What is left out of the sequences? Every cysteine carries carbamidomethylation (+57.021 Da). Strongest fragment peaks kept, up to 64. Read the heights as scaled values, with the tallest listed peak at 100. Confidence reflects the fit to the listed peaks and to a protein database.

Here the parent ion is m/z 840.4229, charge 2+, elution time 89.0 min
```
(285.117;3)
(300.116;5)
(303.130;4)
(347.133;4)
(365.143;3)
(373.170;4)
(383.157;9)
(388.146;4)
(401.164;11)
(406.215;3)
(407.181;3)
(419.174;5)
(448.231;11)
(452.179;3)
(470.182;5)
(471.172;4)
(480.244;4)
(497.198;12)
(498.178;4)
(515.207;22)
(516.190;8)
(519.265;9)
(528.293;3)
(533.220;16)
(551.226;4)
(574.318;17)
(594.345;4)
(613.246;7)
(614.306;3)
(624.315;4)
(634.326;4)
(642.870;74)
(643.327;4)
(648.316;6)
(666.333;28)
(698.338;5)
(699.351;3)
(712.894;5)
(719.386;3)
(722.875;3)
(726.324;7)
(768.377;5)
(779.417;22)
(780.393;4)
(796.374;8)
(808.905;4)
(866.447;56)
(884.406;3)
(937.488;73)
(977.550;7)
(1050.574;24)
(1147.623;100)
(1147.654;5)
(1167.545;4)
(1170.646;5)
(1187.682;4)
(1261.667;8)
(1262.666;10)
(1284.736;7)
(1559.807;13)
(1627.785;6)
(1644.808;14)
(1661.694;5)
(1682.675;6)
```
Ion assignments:
- 285.117: internal STN-H2O
- 300.116: b3-H2O
- 303.130: internal STN
- 401.164: b4-H2O
- 419.174: b4
- 448.231: y3
- 515.207: b5-H2O
- 516.190: b5-NH3
- 519.265: y4
- 533.220: b5
- 574.318: y10 2+
- 613.246: b6-NH3
- 648.316: y5-H2O
- 666.333: y5
- 726.324: b7-NH3
- 779.417: y6
- 796.374: b8-H2O
- 866.447: y7
- 884.406: b9-NH3
- 937.488: y8
- 1050.574: y9
- 1147.623: y10
- 1261.667: y11
- 1262.666: y11 isotope
Peptide call: ETSTNPIASIFAWSR 99%
Modified residues: none | Elemental formula: C75H114N20O24 | Precursor mass error: -0.1 ppm | Share of listed intensity explained: 63% | Backbone bonds with an ion: 9 of 14 | Neutral mass: 1678.831 Da

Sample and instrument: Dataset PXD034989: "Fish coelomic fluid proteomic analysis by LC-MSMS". Enzymatic digestion was performed using trypsin. Instrument: timsTOF Pro.